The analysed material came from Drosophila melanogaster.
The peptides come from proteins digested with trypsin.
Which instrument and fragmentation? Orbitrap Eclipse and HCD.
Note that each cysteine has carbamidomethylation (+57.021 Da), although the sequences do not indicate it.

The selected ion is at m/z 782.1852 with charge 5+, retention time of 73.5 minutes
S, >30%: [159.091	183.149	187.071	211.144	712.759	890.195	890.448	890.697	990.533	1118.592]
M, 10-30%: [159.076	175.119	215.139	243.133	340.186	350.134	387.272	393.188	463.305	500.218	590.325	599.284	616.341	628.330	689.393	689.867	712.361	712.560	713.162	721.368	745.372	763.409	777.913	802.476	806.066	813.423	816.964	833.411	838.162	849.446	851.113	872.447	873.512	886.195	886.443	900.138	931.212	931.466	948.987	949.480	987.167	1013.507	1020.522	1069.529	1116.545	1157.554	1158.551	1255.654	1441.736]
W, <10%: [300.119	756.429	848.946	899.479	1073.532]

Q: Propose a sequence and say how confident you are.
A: GEYPLECVLTMAKTCKEAEAALWHQNLFNDLVR
Probability correct: 0.99

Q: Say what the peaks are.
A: 159.076 a2, 159.091 immonium W, 175.119 y1, 187.071 b2, 340.186 internal PLE, 350.134 b3, 387.272 y3, 500.218 internal PLEC, 599.284 internal PLECV, 616.341 y5, 628.330 y10 2+, 712.361 y11-H2O 2+, 721.368 y11 2+, 763.409 y6, 777.913 y12 2+, 813.423 y13 2+, 848.946 y14 2+, 849.446 y14 2+ M+1, 948.987 y16 2+, 949.480 y24 3+, 987.167 y25 3+, 990.533 y8, 1013.507 y17 2+, 1073.532 y27 3+, 1116.545 y28 3+, 1118.592 y9, 1255.654 y10, 1441.736 y11

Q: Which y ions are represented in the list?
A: y1, y3, y5, y6, y8, y9, y10, y11, y12, y13, y14, y16, y17, y24, y25, y27 and y28.